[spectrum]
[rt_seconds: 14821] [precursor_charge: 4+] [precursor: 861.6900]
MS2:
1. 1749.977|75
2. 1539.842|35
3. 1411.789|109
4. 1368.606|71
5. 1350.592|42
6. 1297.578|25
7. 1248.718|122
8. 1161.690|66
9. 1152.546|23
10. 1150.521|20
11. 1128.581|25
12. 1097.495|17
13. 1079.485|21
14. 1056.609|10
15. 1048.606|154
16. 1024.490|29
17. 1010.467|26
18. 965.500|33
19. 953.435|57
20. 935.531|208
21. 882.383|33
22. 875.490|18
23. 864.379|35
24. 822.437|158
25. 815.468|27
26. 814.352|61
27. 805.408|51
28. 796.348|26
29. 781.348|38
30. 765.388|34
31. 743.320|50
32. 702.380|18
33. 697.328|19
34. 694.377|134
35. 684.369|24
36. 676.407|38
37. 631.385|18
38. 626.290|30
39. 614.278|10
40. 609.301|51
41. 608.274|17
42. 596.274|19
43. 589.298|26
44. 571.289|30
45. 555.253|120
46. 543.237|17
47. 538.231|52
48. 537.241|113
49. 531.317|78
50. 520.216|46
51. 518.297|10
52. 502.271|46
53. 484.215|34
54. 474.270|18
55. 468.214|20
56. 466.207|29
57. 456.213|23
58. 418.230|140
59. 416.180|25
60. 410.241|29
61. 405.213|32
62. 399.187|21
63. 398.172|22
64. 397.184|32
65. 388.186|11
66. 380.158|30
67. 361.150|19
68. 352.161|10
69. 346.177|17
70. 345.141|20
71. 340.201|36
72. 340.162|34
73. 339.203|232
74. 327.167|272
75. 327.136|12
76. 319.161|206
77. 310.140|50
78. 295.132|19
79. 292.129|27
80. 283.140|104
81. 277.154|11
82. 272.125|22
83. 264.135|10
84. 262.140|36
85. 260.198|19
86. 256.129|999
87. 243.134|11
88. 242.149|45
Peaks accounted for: 262.140: y2 +DK, 319.161: y3 +G, 418.230: y4 +V, 531.317: y5 +L, 694.377: y6 +Y, 822.437: y7 +Q, 1048.606: y9 +LL, 1161.690: y10 +L, 1248.718: y11 +S, 1411.789: y12 +Y, 1539.842: y13 +Q, 1749.977: y15 +PL, 875.490: y15^2+, 256.129: b3 +[Acetyl]-AAA, 327.167: b4 +A, 609.301: b7 +PNA, 805.408: y7-NH3, 864.379: b11-NH3, 242.149: LQ internal, 264.135: QY-CO internal, 272.125: AEA internal, 277.154: YL internal, 283.140: APN internal, 292.129: QY internal, 339.203: PLQ internal, 340.162: PNAG internal, 345.141: GSAE internal, 397.184: PNAGG internal, 399.187: APET internal, 405.213: LQY internal, 410.241: APLQ internal, 484.215: PNAGGS internal, 518.297: LLQY internal, 543.237: PETAGS internal, 589.298: PLQYS internal, 702.380: PLQYSL internal
Candidate: [Acetyl]-AAAAPNAGGSAPETAGSAEAPLQYSLLLQYLVGDK (confidence 0.90)
PTMs: acetylation on the N-terminus; Chemical formula: C152H239N39O52; Calculated mass: 3442.7256 Da; Protein match: Mitochondrial import inner membrane translocase subunit Tim22 (TIMM22, Q9Y584); Organism: Homo sapiens; Order not fixed by the main ion series: A1-A3, P5-A7, G8-A20, P21-L22, D34-K35

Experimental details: Biological source: Homo sapiens. Experimental condition: material: cell line; strain: OVCAR3. Proteolysis was carried out with trypsin. Fragmentation was carried out by HCD.